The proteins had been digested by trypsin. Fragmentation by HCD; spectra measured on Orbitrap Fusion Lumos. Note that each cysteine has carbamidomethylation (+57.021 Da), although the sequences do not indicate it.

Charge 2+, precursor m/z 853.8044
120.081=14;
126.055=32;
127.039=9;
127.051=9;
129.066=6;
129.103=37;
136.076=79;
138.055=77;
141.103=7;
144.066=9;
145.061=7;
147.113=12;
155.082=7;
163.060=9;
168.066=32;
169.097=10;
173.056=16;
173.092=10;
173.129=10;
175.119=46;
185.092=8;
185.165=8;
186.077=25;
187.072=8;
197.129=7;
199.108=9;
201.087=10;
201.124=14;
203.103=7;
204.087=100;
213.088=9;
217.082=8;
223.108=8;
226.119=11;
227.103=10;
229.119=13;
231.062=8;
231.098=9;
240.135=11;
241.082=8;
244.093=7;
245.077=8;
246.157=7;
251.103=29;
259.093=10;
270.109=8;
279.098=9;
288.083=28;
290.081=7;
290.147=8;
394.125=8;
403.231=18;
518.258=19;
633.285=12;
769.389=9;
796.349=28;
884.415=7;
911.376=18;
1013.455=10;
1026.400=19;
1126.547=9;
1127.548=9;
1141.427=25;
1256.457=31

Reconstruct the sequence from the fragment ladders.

The precursor is at m/z 853.8044, its charge is 2+, and its neutral mass is 1705.594 Da.

y ladder from the C-terminus, baseline water + proton = 19.018:
y1 175.119: +156.101 = R
y2 290.147: +115.028 = D
y3 403.231: +113.084 = L/I
y4 518.258: +115.027 = D
y5 633.285: +115.027 = D
y6 796.349: +163.064 = Y
y7 911.376: +115.027 = D
y8 1026.400: +115.024 = D
y9 1141.427: +115.027 = D
y10 1256.457: +115.030 = D
Remaining mass between the last y ion and MH+: 450.14 = an unresolved gap

The b ions, taken from the N-terminus, build up from a proton (1.007):
b2 173.056: +172.049 = a gap, perhaps D + G
b3 288.083: +115.027 = D

Between the cleavages of b 288.083 and y 1256.457, by the precursor mass: 163.07 = Y

These singly charged ions give only part of the sequence: [172.049 Da]DYDDDDYDDLDR. Leu and Ile weigh the same, so both are written L.

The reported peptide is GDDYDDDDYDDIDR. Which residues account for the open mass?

Gap 172.049 -> GD (172.048)
Calculated mass 1705.586 Da; observed 1705.594 Da.

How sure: 99%
Ion assignments: 136.076 imm(Y), 145.061 a2, 173.056 b2, 175.119 y1, 288.083 b3, 290.147 y2, 394.125 int DDY, 403.231 y3, 518.258 y4, 633.285 y5, 796.349 y6, 911.376 y7, 1026.400 y8, 1141.427 y9, 1256.457 y10